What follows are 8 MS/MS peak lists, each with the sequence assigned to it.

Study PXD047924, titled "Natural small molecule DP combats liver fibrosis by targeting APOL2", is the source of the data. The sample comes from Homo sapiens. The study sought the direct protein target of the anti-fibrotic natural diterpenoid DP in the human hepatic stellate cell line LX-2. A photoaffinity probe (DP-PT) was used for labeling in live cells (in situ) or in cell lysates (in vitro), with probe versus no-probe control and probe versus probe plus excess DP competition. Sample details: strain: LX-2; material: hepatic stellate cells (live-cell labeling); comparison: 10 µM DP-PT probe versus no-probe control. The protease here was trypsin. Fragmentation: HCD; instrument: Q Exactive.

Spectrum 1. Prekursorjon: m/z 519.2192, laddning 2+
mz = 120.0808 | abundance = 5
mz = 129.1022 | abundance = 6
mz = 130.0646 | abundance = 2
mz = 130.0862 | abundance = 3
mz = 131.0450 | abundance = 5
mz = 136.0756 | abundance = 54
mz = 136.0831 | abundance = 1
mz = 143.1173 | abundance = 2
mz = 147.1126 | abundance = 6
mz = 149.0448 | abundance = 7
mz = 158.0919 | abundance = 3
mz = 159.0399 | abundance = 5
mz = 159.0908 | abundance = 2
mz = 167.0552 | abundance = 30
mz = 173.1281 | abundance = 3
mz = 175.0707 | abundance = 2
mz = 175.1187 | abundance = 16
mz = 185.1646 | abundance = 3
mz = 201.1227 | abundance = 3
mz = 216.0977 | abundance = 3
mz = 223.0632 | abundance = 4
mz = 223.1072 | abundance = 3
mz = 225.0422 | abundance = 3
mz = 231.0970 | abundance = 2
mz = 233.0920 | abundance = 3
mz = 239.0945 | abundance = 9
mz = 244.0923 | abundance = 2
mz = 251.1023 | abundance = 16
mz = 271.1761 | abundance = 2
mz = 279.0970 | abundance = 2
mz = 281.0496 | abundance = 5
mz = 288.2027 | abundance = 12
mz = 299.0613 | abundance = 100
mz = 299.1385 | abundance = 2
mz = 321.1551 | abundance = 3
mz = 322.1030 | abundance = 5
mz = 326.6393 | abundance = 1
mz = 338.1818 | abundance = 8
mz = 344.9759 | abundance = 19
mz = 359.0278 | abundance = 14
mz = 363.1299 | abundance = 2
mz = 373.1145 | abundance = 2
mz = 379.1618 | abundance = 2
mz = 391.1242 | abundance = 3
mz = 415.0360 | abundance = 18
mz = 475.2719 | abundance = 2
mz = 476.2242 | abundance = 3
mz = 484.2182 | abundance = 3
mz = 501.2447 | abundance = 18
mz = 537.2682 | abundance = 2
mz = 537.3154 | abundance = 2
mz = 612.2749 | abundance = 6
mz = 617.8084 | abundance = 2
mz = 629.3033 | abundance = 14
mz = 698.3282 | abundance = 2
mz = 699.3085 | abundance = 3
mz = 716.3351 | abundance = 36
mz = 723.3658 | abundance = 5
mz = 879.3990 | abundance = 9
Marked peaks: a1 (131.0450) | imm Y (136.0756) | y1-NH3 (158.0919) | b1 (159.0399) | y1 (175.1187) | y2-NH3 (321.1551) | b2 (322.1030) | y2 (338.1818) | internal-YSQ (379.1618) | b3-H2O (391.1242) | y3-NH3 (484.2182) | y3 (501.2447) | y4-NH3 (612.2749) | y4 (629.3033) | y5-H2O (698.3282) | y5-NH3 (699.3085) | y5 (716.3351) | y6 (879.3990)
Suggested sequence: [Carbamyl]-DYSQYYR
Confidence in the match: probable, 85%
Alternatives: something unlisted - unlikely, 15%
Modifications: carbamylation on the N-terminus; Formula: C46H60N12O16; Mass error: -1.1 ppm; Share of listed intensity explained: 38%; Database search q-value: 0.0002; Organism: Homo sapiens; Observed mass: 1036.424 Da

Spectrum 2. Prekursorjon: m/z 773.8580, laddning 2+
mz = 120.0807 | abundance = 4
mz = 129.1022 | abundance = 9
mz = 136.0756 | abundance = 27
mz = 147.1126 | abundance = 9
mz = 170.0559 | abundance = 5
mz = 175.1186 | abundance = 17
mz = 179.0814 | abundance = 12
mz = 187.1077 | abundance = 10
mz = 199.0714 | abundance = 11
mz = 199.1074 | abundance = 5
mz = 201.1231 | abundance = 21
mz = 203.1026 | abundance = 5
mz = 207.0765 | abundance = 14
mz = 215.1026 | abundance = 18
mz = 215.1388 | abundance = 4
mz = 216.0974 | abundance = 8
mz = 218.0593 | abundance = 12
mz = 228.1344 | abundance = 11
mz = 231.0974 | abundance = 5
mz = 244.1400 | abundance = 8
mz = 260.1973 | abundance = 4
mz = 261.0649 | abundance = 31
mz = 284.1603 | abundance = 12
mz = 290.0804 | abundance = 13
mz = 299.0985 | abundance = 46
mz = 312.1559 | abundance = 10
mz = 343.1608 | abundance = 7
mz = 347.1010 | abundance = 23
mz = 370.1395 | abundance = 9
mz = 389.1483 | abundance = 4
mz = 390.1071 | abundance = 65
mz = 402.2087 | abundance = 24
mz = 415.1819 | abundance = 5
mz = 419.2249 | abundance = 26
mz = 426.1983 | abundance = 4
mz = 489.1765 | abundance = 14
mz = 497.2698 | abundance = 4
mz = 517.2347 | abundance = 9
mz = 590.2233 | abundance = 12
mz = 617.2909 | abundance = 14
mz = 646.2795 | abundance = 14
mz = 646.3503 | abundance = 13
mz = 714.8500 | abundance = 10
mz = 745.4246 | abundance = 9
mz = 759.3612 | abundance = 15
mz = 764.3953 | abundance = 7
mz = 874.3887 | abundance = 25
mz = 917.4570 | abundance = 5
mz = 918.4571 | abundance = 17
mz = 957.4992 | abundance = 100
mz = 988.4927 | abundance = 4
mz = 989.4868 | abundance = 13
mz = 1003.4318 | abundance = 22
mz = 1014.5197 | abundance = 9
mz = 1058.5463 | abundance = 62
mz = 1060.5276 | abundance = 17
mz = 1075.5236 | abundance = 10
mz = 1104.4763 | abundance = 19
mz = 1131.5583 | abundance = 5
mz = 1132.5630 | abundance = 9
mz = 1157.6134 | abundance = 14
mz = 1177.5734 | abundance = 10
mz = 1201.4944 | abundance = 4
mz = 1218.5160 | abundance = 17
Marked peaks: y1-H2O (129.1022) | y1 (147.1126) | b2 (261.0649) | internal-PDV (312.1559) | internal-C[Carbamidomethyl]EV (389.1483) | b3 (390.1071) | y4 (419.2249) | internal-PDVN (426.1983) | b4 (489.1765) | b5 (590.2233) | y6 (646.3503) | y7 (745.4246) | y9 (957.4992) | y10 (1058.5463) | y11 (1157.6134)
Suggested sequence: [Carbamyl]-GC[Carbamidomethyl]EVTPDVNISGQK
Confidence in the match: probable, 90%
Modifications: carbamylation on the N-terminus and carbamidomethylation on C2; Formula: C62H103N19O25S; Mass error: -5.1 ppm; Share of listed intensity explained: 39%; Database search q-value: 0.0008; Organism: Homo sapiens; Observed mass: 1545.701 Da

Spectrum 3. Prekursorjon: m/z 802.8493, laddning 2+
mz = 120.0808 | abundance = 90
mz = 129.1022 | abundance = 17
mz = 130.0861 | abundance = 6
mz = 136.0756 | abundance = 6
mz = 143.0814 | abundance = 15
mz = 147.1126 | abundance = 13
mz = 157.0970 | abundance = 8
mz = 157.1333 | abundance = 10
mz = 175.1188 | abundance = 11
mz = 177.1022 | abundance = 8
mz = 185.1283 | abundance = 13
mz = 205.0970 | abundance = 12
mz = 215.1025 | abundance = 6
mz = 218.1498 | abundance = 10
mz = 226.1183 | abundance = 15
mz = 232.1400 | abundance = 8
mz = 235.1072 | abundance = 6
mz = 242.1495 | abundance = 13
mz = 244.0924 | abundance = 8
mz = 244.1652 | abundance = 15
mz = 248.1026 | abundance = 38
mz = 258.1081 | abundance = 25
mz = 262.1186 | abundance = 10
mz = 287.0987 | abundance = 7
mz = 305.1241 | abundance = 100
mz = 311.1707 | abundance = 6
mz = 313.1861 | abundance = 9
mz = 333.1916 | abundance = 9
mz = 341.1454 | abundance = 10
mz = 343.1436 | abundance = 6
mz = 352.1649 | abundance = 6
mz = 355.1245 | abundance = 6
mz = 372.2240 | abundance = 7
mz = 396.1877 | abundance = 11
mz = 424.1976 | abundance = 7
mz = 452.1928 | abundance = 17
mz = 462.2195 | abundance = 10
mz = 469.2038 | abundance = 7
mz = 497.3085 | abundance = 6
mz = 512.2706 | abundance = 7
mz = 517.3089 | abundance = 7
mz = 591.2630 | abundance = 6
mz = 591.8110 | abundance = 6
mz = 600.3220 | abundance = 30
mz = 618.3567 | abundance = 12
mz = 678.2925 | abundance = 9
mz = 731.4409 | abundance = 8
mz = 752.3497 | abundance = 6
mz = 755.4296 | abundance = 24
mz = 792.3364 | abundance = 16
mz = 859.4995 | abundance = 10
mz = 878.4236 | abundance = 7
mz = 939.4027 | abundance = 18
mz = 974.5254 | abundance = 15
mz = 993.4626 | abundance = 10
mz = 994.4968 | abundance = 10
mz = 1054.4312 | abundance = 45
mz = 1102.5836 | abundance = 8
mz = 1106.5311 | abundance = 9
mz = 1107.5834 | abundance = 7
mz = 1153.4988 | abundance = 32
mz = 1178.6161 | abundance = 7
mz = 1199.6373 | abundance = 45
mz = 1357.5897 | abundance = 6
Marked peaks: imm F (120.0808) | y1-H2O (129.1022) | y1-NH3 (130.0861) | y1 (147.1126) | internal-FG-CO (177.1022) | internal-FG (205.0970) | internal-VD (215.1025) | y2 (218.1498) | b2 (248.1026) | internal-FN (262.1186) | b3 (305.1241) | internal-FGF (352.1649) | a4 (424.1976) | b4 (452.1928) | y4 (462.2195) | y5 (591.2630) | y6 (678.2925) | y7 (792.3364) | y8 (939.4027) | y9 (1054.4312) | y10 (1153.4988) | y12 (1357.5897)
Suggested sequence: [Carbamyl]-GFGFVDFNSEEDAK
Confidence in the match: probable, 85%
Alternatives: something unlisted - unlikely, 15%
Modifications: carbamylation on the N-terminus; Formula: C71H97N17O26; Mass error: +3.1 ppm; Share of listed intensity explained: 51%; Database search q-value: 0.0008; Organism: Homo sapiens; Observed mass: 1603.684 Da

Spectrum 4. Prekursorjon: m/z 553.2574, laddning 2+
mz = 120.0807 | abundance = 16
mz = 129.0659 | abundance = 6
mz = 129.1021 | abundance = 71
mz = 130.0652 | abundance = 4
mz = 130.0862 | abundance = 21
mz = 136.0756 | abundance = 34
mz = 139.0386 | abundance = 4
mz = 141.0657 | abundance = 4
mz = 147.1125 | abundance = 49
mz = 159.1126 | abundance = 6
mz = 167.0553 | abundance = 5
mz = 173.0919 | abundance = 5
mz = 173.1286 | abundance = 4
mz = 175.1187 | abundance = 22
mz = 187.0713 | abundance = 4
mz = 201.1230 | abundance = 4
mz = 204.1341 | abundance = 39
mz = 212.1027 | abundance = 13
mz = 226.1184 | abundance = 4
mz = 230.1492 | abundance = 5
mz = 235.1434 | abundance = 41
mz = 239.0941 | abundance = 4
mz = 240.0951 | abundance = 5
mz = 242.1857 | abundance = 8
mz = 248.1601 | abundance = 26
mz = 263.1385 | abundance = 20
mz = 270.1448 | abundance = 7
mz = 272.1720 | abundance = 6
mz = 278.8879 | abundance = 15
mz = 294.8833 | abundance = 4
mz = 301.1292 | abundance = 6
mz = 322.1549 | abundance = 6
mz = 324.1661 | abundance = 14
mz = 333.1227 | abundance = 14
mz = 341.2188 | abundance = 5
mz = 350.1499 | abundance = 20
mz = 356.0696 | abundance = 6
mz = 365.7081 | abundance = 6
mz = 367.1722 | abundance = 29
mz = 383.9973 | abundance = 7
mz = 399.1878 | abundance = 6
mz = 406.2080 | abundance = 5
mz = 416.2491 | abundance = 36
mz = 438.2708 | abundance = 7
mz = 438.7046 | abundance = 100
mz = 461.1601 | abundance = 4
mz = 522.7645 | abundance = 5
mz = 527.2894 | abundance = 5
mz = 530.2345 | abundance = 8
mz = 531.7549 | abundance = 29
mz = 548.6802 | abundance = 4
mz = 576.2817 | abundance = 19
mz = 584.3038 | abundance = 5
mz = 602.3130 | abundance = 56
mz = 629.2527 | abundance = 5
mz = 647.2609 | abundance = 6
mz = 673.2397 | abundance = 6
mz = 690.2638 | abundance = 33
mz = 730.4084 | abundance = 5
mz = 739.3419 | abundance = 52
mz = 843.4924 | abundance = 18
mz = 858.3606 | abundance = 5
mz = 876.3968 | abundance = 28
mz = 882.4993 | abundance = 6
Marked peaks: y1-H2O (129.1021) | y1-NH3 (130.0862) | imm Y (136.0756) | y1 (147.1125) | internal-AT (173.0919) | b2-H2O (212.1027) | y2-H2O (230.1492) | y2 (248.1601) | internal-PAT (270.1448) | internal-HY (301.1292) | b3 (367.1722) | y4 (416.2491) | y7^2+ (438.7046) | internal-HYC[Carbamidomethyl] (461.1601) | b4 (530.2345) | y5 (576.2817) | b5 (690.2638) | y6 (739.3419) | b7 (858.3606) | y7 (876.3968)
Suggested sequence: [Carbamyl]-SVHYC[Carbamidomethyl]PATK
Confidence in the match: probable, 85%
Alternatives: something unlisted - unlikely, 15%
Modifications: carbamylation on the N-terminus and carbamidomethylation on C5; Formula: C47H72N14O15S; Mass error: -1.8 ppm; Share of listed intensity explained: 54%; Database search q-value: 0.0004; Organism: Homo sapiens; Observed mass: 1104.500 Da

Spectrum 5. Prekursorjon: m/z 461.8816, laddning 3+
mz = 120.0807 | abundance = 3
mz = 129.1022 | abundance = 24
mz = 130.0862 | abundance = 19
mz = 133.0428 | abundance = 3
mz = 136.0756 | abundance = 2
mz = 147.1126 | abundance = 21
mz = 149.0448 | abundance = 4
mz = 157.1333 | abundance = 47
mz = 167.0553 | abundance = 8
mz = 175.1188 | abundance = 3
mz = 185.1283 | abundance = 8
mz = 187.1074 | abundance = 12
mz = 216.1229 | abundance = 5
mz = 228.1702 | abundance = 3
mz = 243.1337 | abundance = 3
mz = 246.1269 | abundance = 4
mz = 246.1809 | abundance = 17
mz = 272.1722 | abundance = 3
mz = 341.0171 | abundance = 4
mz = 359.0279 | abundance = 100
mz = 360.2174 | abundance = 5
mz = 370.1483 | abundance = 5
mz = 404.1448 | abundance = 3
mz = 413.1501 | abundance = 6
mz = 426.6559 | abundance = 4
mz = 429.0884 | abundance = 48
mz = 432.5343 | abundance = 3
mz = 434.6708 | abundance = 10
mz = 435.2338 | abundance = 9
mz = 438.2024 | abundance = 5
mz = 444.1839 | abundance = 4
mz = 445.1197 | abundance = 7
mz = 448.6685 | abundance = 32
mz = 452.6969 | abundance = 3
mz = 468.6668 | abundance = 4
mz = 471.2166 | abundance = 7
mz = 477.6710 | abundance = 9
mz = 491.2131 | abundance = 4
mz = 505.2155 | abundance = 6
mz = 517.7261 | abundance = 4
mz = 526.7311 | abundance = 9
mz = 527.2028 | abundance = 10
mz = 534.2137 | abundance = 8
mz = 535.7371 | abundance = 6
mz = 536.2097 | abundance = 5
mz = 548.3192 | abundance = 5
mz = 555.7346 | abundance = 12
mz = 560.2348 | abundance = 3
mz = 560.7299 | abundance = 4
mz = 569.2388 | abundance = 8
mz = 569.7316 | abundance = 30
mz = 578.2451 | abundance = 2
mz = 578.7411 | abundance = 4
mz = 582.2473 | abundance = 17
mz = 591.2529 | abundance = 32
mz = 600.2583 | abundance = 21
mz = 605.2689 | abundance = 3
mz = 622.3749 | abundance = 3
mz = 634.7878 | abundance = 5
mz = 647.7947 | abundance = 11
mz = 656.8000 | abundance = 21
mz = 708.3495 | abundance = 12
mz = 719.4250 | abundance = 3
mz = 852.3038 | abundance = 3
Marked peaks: y1-H2O (129.1022) | y1-NH3 (130.0862) | y1 (147.1126) | a2 (157.1333) | b2 (185.1283) | y2-H2O (228.1702) | y2 (246.1809) | y11^3+ (438.2024) | y8^2+ (471.2166) | y9-H2O^2+ (526.7311) | y9^2+ (535.7371) | y10-H2O^2+ (591.2529) | y10^2+ (600.2583) | y11-H2O^2+ (647.7947) | y11^2+ (656.8000)
Suggested sequence: ALEEANTELEVK with a calcium ion in place of two protons (+37.947 Da); the site is not settled
Confidence in the match: probable, 90%
Organism: Homo sapiens; Observed mass: 1382.623 Da

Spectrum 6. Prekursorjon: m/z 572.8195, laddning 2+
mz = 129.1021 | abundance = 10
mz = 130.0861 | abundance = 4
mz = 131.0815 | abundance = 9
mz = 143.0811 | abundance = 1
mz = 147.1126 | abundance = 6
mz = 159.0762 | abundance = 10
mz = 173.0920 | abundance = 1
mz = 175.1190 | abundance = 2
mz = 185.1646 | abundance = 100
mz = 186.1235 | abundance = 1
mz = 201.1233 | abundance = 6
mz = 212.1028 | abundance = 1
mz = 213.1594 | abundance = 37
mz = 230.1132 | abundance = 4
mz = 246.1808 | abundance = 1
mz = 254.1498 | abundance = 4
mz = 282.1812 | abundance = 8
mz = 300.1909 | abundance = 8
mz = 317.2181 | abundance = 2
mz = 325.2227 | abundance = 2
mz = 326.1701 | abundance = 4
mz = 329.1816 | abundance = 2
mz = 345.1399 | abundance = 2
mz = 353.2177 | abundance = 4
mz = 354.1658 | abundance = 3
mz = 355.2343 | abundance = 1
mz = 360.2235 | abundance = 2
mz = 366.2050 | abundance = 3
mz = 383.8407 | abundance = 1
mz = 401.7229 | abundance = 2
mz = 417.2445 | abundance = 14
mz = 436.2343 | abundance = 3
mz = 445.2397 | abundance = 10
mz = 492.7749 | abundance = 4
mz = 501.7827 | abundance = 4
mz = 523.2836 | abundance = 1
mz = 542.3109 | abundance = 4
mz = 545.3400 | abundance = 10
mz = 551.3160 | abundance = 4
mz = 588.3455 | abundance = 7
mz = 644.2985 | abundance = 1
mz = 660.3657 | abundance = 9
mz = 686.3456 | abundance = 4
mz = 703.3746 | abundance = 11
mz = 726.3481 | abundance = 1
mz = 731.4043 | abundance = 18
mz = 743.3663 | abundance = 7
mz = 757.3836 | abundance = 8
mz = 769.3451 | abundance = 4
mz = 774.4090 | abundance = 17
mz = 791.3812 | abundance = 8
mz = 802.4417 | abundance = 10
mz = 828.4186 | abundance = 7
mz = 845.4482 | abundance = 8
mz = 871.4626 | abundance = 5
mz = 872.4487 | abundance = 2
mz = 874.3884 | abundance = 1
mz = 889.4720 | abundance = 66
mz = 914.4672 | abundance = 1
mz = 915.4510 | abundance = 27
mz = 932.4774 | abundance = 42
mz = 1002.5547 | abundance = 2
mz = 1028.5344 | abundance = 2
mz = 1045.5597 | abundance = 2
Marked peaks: y1-H2O (129.1021) | y1-NH3 (130.0861) | internal-SA-CO (131.0815) | internal-AA (143.0811) | y1 (147.1126) | internal-SA (159.0762) | a2 (185.1646) | internal-LS (201.1233) | internal-SAA-H2O (212.1028) | b2 (213.1594) | internal-SAA (230.1132) | y2 (246.1808) | b3-H2O (282.1812) | b3 (300.1909) | internal-SAAD (345.1399) | b4-H2O (353.2177) | y3 (360.2235) | y4 (417.2445) | y10^2+ (523.2836) | y5 (588.3455) | y6-NH3 (686.3456) | y6 (703.3746) | y7-NH3 (757.3836) | y7 (774.4090) | y8-NH3 (828.4186) | y8 (845.4482) | y9-H2O (914.4672) | y9-NH3 (915.4510) | y9 (932.4774) | y10-NH3 (1028.5344) | y10 (1045.5597)
Suggested sequence: VLSAADK[Carbamyl]GNVK
Confidence in the match: probable, 90%
Modifications: carbamylation on K7; Formula: C48H85N15O17; Mass error: -0.3 ppm; Share of listed intensity explained: 64%; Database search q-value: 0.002; Organism: Bos taurus; Observed mass: 1143.624 Da

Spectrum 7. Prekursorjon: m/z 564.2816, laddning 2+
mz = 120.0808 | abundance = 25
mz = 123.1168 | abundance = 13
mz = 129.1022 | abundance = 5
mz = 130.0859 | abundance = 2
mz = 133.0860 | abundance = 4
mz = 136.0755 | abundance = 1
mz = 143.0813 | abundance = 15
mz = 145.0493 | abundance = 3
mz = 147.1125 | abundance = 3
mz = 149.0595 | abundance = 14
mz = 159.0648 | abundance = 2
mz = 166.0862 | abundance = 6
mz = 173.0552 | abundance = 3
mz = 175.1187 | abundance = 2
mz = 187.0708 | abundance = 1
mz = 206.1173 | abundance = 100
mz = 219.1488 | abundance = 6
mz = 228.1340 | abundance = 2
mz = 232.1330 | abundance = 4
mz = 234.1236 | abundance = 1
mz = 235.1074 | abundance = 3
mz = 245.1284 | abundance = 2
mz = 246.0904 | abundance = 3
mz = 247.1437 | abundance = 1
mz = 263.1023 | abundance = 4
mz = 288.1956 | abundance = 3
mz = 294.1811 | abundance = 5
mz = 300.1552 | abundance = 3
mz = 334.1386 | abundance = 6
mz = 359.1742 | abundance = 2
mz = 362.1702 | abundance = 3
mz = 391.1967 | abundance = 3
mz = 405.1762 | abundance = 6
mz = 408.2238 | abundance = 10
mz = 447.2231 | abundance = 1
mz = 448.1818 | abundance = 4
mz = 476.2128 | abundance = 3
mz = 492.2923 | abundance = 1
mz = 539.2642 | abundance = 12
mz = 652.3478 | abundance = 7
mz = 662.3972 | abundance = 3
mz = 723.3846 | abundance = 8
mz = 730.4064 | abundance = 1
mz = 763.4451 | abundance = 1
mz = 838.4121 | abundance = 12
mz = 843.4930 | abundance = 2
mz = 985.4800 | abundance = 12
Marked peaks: imm F (120.0808) | y1-H2O (129.1022) | y1-NH3 (130.0859) | b1 (143.0813) | y1 (147.1125) | y2 (294.1811) | internal-DAI (300.1552) | internal-FDA (334.1386) | internal-IMN (359.1742) | y3-NH3 (391.1967) | b3 (405.1762) | y3 (408.2238) | internal-FDAI (447.2231) | b4 (476.2128) | y4 (539.2642) | y5 (652.3478) | y6 (723.3846) | y7 (838.4121) | y8 (985.4800)
Suggested sequence: [Carbamyl]-VFDAIMNFK
Confidence in the match: probable, 90%
Modifications: carbamylation on the N-terminus; Formula: C52H78N12O14S; Mass error: +0.5 ppm; Share of listed intensity explained: 42%; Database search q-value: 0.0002; Organism: Homo sapiens; Observed mass: 1126.549 Da

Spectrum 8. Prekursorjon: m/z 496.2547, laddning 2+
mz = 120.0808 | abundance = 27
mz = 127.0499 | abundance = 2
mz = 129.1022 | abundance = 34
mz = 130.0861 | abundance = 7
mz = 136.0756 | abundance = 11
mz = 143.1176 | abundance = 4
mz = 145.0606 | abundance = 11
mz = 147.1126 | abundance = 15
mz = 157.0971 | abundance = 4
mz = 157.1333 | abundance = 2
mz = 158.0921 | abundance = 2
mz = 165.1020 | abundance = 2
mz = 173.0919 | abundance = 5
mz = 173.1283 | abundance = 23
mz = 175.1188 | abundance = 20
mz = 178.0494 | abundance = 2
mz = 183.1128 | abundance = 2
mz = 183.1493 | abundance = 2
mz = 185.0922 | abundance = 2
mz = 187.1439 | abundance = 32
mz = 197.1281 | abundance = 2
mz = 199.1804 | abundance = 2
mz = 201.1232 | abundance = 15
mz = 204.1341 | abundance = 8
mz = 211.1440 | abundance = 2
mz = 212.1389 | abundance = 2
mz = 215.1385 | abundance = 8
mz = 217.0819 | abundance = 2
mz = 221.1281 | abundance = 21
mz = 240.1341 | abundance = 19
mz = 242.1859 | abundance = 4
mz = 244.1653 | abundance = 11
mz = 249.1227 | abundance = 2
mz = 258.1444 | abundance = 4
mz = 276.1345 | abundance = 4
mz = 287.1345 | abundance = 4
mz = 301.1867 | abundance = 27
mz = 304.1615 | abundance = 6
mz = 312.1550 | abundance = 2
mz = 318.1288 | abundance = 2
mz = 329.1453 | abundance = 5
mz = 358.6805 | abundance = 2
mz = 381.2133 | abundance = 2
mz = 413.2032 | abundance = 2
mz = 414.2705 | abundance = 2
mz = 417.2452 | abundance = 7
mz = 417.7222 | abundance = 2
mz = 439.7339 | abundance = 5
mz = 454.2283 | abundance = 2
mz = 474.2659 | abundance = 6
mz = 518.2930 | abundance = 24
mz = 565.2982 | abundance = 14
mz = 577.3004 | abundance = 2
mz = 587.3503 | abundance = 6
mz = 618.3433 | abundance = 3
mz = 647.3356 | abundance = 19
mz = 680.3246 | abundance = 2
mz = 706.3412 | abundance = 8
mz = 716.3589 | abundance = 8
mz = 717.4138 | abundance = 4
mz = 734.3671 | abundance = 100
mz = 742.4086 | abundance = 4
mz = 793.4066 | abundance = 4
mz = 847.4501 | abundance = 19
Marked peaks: b1 (145.0606) | y1-NH3 (158.0921) | internal-IS-CO (173.1283) | y1 (175.1188) | internal-IS-H2O (183.1128) | internal-TI-CO (187.1439) | internal-TI-H2O (197.1281) | internal-IS (201.1232) | internal-TI (215.1385) | internal-SE (217.0819) | b2-H2O (240.1341) | b2 (258.1444) | y2-NH3 (287.1345) | y2 (304.1615) | internal-SET (318.1288) | y6-H2O^2+ (358.6805) | y3 (417.2452) | y4 (518.2930) | y5 (647.3356) | y6-H2O (716.3589) | y6 (734.3671) | y7 (847.4501)
Suggested sequence: [Carbamyl]-TISETIER
Confidence in the match: probable, 85%
Alternatives: something unlisted - unlikely, 15%
Modifications: carbamylation on the N-terminus; Formula: C40H70N12O17; Mass error: -3.4 ppm; Share of listed intensity explained: 55%; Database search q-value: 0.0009; Organism: Homo sapiens; Observed mass: 990.495 Da